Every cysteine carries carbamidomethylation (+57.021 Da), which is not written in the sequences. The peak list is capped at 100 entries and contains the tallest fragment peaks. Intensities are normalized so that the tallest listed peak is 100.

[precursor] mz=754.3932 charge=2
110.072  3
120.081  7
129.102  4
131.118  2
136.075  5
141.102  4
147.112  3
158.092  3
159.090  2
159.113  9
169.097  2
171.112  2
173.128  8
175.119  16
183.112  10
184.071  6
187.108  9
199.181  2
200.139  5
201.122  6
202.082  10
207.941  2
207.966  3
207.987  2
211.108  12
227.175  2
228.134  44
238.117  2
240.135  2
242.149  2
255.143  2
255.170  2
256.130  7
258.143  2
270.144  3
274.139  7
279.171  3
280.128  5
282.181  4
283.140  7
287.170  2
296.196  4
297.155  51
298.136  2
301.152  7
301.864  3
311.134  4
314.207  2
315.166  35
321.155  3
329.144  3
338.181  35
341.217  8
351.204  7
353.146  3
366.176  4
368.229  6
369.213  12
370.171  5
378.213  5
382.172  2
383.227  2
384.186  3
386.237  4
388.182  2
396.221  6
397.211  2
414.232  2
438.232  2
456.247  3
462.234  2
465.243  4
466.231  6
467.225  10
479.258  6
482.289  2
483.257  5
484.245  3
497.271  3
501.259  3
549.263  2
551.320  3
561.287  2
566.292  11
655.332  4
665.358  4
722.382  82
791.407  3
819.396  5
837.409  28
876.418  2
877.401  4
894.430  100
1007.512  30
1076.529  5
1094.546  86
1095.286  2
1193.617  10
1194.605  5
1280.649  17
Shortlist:
#1 LNSVSLGN(+0.98)GVVEYR: 99%
PTMs: deamidation on N8 | Molecular formula: C65H106N18O23 | Monoisotopic mass: 1506.7678 Da | Intensity explained: 80% | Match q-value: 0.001 | Measured neutral mass: 1506.772 Da | Stretches of unproven order: L1-N2
Marked peaks: Imm-Y at 136.075 | y(1)-NH3 at 158.092 | internal-SV-CO at 159.113 | internal-SV-H2O at 169.097 | internal-LG at 171.112 | internal-SL-CO at 173.128 | y(1) at 175.119 | internal-SL-H2O at 183.112 | internal-NS-H2O at 184.071 | internal-SV at 187.108 | a(2) at 200.139 | internal-SL at 201.122 | internal-NS at 202.082 | b(2)-NH3 at 211.108 | b(2) at 228.134 | internal-SLG-H2O at 240.135 | internal-SVS-H2O at 256.130 | internal-SLG at 258.143 | internal-SVS at 274.139 | internal-NSV-H2O at 283.140 | a(3) at 287.170 | b(3)-H2O at 297.155 | b(3)-NH3 at 298.136 | internal-NSV at 301.152 | b(3) at 315.166 | y(2)-NH3 at 321.155 | internal-GN(+0.98)GV at 329.144 | y(2) at 338.181 | a(4) at 386.237 | internal-NSVS at 388.182 | b(4)-H2O at 396.221 | b(4)-NH3 at 397.211 | b(4) at 414.232 | y(3) at 467.225 | b(5)-H2O at 483.257 | y(4)-NH3 at 549.263 | y(4) at 566.292 | y(5) at 665.358 | y(6) at 722.382 | y(7)-H2O at 819.396 | y(7) at 837.409 | y(8)-H2O at 876.418 | y(8)-NH3 at 877.401 | y(8) at 894.430 | y(9) at 1007.512 | y(10)-H2O at 1076.529 | y(10) at 1094.546 | y(11) at 1193.617 | y(12) at 1280.649

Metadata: The peptides come from proteins digested with trypsin. Fragmentation: HCD; instrument: Q Exactive.